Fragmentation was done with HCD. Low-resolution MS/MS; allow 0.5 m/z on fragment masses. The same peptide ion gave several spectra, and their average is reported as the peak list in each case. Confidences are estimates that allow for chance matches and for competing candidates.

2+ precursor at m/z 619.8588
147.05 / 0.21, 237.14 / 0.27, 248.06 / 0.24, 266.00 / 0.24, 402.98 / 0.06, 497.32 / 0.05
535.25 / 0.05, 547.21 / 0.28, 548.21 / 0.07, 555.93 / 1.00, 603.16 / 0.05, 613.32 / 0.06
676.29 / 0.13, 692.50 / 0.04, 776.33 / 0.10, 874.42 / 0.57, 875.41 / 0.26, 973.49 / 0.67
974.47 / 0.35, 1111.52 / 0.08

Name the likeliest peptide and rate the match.
KHVVVEGELTK
Match probability: 0.99

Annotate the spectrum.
{"y1": 147.05, "y2 or b2-H2O": 248.06, "b2": 266.00, "a5": 535.25, "y5": 547.21, "y5 isotope": 548.21, "y10²⁺": 555.93, "y6": 676.29, "b6": 692.50, "y8": 874.42, "y8 isotope": 875.41, "y9": 973.49, "y9 isotope": 974.47}